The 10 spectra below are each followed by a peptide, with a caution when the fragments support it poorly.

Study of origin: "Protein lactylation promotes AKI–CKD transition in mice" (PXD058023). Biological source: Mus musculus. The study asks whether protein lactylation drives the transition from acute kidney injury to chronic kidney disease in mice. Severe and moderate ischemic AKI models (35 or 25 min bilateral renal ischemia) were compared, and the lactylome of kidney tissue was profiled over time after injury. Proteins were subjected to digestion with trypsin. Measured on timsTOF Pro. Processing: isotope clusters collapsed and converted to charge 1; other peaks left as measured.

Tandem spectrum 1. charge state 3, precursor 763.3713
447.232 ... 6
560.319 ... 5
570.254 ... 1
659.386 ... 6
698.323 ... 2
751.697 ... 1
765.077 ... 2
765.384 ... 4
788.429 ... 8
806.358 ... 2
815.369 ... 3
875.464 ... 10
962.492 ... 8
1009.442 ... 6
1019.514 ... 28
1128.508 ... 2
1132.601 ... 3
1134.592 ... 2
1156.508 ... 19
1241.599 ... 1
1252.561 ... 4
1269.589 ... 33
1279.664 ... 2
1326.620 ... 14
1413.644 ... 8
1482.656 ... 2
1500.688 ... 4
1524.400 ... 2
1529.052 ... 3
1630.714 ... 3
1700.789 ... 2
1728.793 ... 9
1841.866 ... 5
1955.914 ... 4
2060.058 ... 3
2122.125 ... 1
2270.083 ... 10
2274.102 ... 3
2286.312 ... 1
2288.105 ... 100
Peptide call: DPK[GG]HC[Carbamidomethyl]QEFLGSSEVINWK (0.85); other (0.15)
Chemical formula: C100H150N28O32S; Precursor mass error: +10.0 ppm
Fragment assignments:
* 447.232 = y3
* 560.319 = y4
* 659.386 = y5
* 788.429 = y6
* 875.464 = y7
* 962.492 = y8
* 1019.514 = y9
* 1132.601 = y10
* 1279.664 = y11
* 1269.589 = b9
* 1413.644 = b11
* 1841.866 = b15
* 1955.914 = b16
* 1252.561 = b9-NH3
* 1482.656 = b12-H2O
* 806.358 = b13-H2O(2+)

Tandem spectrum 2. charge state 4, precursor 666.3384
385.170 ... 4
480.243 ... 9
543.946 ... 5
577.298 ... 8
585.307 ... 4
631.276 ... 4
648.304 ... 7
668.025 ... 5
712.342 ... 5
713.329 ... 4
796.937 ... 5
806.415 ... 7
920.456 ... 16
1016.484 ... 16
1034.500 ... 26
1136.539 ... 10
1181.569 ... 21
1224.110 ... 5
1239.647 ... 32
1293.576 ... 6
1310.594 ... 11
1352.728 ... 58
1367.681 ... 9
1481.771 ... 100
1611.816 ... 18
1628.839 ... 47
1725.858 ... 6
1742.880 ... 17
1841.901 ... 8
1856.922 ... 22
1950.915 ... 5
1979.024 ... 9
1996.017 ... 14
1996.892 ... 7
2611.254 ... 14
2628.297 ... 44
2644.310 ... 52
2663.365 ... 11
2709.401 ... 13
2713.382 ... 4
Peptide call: TPHLAGTQNNFELAK[hydroxyisobutyryl]QIHDQWK (0.40); other (0.60)
Fragment assignments:
* 713.329 = y5
* 1239.647 = y9
* 1352.728 = y10
* 1481.771 = y11
* 1628.839 = y12
* 1742.880 = y13
* 1856.922 = y14
* 806.415 = b8
* 920.456 = b9
* 1034.500 = b10
* 1181.569 = b11
* 712.342 = b13(2+)
* 1611.816 = y12-NH3
* 1725.858 = y13-NH3
* 1224.110 = y20-NH3(2+)
* 1016.484 = b10-H2O
* 1293.576 = b12-NH3

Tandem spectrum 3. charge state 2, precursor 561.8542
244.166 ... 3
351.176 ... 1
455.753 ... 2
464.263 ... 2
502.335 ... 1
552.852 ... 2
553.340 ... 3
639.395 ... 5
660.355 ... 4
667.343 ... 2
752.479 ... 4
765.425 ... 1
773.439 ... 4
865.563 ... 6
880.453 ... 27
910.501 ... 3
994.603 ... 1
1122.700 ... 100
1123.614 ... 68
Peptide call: KEIIHK[hydroxyisobutyryl]IR (0.40); other (0.60)
Fragment assignments:
* 502.335 = y3
* 639.395 = y4
* 752.479 = y5
* 865.563 = y6
* 994.603 = y7
* 552.852 = p-H2O(2+)
* 553.340 = p-NH3(2+)
* 1122.700 = p

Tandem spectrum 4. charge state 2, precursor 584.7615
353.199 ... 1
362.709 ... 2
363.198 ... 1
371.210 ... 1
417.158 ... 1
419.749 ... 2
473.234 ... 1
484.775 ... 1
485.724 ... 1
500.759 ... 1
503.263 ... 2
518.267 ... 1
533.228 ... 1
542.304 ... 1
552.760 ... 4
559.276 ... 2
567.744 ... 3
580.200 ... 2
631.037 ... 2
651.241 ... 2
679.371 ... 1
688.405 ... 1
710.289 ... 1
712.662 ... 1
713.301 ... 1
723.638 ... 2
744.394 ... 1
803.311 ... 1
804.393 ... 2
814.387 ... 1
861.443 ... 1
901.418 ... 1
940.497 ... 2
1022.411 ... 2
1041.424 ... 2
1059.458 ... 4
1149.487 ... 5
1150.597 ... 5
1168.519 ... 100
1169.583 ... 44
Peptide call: M[Oxidation]C[Carbamidomethyl]K[hydroxyisobutyryl]EFSHK (0.40); other (0.60)
Fragment assignments:
* 371.210 = y3
* 518.267 = y4
* 861.443 = y6
* 651.241 = b4
* 1022.411 = b7
* 353.199 = y3-H2O
* 552.760 = p-CH4SO(2+)

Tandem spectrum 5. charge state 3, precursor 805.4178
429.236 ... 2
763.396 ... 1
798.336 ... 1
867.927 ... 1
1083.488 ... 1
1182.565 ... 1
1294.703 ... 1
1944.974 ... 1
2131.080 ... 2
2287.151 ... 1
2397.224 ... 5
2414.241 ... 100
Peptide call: no peptide assigned

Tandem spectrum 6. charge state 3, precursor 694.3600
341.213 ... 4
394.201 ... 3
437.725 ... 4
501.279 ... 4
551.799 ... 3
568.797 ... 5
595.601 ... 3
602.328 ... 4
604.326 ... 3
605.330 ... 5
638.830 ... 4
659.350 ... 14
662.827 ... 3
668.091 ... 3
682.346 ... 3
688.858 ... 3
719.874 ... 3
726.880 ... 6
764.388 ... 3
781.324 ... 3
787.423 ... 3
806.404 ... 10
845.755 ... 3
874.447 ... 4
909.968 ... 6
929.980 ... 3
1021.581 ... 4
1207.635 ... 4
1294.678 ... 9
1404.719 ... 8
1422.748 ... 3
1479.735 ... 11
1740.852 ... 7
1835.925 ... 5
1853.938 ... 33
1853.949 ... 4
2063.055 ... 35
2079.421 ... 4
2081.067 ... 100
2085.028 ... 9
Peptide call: NILEK[hydroxyisobutyryl]HSLDASQGTATGPR (0.85); other (0.15)
Chemical formula: C87H145N27O32; Precursor mass error: +1.6 ppm
Fragment assignments:
* 501.279 = y5
* 602.328 = y6
* 659.350 = y7
* 394.201 = y8(2+)
* 874.447 = y9
* 437.725 = y9(2+)
* 806.404 = y15(2+)
* 1740.852 = y16
* 1853.938 = y17
* 341.213 = b3
* 1021.581 = b8
* 568.797 = b9(2+)
* 1207.635 = b10
* 604.326 = b10(2+)
* 1294.678 = b11
* 1422.748 = b12
* 1479.735 = b13
* 1835.925 = y17-H2O
* 638.830 = b11-H2O(2+)
* 1404.719 = b12-H2O
* 2081.067 = p

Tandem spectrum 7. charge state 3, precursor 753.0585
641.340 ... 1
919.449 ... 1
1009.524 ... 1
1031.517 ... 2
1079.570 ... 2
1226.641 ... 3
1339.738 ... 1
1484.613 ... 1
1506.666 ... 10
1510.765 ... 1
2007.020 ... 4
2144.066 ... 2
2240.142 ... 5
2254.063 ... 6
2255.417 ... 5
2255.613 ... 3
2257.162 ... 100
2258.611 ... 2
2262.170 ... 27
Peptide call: LHKEEEVK[hydroxyisobutyryl]FLYNEHTVR (0.20); LHK[hydroxyisobutyryl]EEEVKFLYNEHTVR (0.15); other (0.65)
The site of the modification is ambiguous.
Fragment assignments (top candidate):
* 641.340 = y5
* 1031.517 = y8
* 2007.020 = y15
* 2144.066 = y16
* 1079.570 = b8
* 1226.641 = b9
* 1339.738 = b10
* 2257.162 = p

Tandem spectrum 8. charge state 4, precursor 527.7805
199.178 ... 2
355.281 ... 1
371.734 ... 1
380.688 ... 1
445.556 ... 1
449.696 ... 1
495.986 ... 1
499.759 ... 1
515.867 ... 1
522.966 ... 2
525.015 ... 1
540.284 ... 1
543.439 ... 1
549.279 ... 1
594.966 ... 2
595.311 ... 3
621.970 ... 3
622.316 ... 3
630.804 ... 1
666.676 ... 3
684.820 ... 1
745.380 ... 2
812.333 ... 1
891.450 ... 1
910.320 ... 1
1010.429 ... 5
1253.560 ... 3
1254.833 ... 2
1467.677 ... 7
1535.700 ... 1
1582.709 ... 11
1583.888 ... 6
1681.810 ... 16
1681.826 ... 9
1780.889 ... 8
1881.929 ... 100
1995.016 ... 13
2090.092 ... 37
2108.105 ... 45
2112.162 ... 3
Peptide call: LLTVK[hydroxyisobutyryl]TISHESGEHSAQGK (0.30); LLTVKTISHESGEHSAQGK[hydroxyisobutyryl] (0.05); LVNGASANEGRVEIFYRGR (0.05); other (0.60)
Fragment assignments (top candidate):
* 1253.560 = y12
* 1467.677 = y14
* 1681.810 = y15
* 1780.889 = y16
* 1881.929 = y17
* 1995.016 = y18
* 371.734 = b6(2+)
* 540.284 = b14(3+)
* 199.178 = a2
* 2108.105 = p

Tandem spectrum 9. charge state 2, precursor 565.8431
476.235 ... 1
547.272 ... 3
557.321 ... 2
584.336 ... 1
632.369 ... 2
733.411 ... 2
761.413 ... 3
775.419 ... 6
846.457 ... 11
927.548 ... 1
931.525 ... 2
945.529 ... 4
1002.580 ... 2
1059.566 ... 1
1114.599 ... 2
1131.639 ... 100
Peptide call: KGVITVK[hydroxyisobutyryl]DGK (0.35); other (0.65)
Fragment assignments:
* 632.369 = y5
* 733.411 = y6
* 1002.580 = y9
* 927.548 = b8
* 557.321 = p-NH3(2+)

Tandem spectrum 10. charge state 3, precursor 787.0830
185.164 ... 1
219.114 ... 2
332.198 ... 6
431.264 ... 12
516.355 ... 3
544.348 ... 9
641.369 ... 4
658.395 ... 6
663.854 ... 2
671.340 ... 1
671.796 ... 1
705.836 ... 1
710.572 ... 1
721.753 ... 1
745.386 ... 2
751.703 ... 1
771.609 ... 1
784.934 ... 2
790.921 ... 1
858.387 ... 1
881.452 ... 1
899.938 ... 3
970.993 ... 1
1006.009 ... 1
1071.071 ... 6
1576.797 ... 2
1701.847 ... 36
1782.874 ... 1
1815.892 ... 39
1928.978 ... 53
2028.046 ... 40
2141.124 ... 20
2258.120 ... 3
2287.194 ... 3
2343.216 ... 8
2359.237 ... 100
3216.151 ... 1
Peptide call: AFIVLNPDYK[hydroxyisobutyryl]SHDQEQLKK (0.35); other (0.65)
Fragment assignments:
* 516.355 = y4
* 663.854 = y10(2+)
* 745.386 = y11(2+)
* 1701.847 = y13
* 1815.892 = y14
* 1928.978 = y15
* 2028.046 = y16
* 2141.124 = y17
* 1071.071 = y17(2+)
* 219.114 = b2
* 332.198 = b3
* 431.264 = b4
* 544.348 = b5
* 658.395 = b6
* 899.938 = y14-NH3(2+)
* 1006.009 = y16-NH3(2+)
* 641.369 = b6-NH3
* 2359.237 = p